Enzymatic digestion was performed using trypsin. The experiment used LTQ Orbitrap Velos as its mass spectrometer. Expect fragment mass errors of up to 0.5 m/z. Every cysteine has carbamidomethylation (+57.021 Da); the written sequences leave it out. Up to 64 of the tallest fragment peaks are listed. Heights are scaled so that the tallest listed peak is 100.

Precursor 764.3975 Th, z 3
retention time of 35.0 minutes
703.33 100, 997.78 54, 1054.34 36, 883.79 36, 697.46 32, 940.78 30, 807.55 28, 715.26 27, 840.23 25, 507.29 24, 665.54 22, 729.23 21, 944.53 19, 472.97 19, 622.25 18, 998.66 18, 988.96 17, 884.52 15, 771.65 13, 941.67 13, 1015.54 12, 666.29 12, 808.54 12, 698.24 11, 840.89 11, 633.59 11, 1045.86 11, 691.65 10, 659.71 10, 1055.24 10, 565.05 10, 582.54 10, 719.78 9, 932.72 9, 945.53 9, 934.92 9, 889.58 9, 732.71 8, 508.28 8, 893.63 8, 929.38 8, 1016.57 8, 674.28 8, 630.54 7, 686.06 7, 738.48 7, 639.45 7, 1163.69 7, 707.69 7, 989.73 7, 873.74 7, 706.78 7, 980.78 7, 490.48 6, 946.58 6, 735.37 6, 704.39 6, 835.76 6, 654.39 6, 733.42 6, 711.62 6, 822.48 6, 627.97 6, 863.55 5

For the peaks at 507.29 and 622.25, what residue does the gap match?
The observed gap, 114.96, agrees with the residue mass of aspartate (D), 115.03.

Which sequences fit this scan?
ALLNNSHLYHLAHGKDFANR - 0.99

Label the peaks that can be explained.
507.29 y4, 622.25 y5, 807.55 y7, 944.53 y8, 472.97 y8(2+), 1015.54 y9, 565.05 y10(2+), 633.59 y11(2+), 840.23 y14(2+), 883.79 y15(2+), 940.78 y16(2+), 997.78 y17(2+), 1054.34 y18(2+), 703.33 y18(3+), 863.55 b8, 1163.69 b10, 582.54 b10(2+), 665.54 b12-18(2+) or y17(3+), 771.65 y13(2+) or b14(2+), 808.54 y7 isotope, 945.53 y8 isotope, 1016.57 y9 isotope

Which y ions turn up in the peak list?
y4, y5, y7, y8, y9, y10, y11, y14, y15, y16, y17 and y18.